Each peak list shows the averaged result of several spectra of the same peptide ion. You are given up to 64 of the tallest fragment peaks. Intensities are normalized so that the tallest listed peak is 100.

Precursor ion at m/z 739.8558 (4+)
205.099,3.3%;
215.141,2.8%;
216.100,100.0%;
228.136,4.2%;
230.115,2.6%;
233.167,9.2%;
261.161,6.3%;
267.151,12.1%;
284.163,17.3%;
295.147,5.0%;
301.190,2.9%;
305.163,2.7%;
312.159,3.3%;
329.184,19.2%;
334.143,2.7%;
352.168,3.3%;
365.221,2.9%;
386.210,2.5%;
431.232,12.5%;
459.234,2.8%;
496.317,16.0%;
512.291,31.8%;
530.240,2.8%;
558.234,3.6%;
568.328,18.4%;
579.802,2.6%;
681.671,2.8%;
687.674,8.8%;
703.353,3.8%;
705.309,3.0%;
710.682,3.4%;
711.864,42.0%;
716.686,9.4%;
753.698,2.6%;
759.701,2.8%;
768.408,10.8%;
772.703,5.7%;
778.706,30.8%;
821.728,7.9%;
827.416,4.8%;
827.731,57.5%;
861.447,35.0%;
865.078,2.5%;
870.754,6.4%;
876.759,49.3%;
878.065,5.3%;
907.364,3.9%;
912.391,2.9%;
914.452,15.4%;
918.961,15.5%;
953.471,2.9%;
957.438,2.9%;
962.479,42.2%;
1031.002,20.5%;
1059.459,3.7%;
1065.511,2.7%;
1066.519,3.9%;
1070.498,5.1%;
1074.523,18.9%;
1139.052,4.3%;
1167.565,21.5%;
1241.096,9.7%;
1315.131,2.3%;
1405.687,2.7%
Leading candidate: TNIFFGESHSDWLPVRGGESGDFVFR, firm
Mods: none
Monoisotopic mass: 2955.3940 Da
Residues whose order the peaks leave open: T1-N2, P14-R16, G17-E19, S20-D22, F23-R26
Interpreted peaks: 205.10: internal FG, 216.10: b2, 228.14: internal NI, 233.17: internal IF-CO, 261.16: internal IF, 267.15: internal FF-CO, 295.15: internal FF, 301.19: a3, 305.16: y2-NH3, 312.16: b3-NH3, 329.18: b3, 334.14: internal FGE, 352.17: internal FFG, 568.33: y4, 687.67: y18+++, 703.35: y13-NH3++, 710.68: b19+++, 711.86: y13++, 716.69: y19+++, 759.70: y20+++, 768.41: y14++, 778.71: y21+++, 827.42: y7, 827.73: y22+++, 861.45: y15++, 876.76: y23+++, 914.45: y24+++, 918.96: y16++, 953.47: y17-H2O++, 962.48: y17++, 1031.00: y18++, 1065.51: b19++, 1070.50: y10, 1074.52: y19++, 1139.05: y20++, 1167.57: y21++, 1241.10: y22++, 1405.69: y13-NH3

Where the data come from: The sample under study is from Escherichia coli. The experiment used HCD for fragmentation.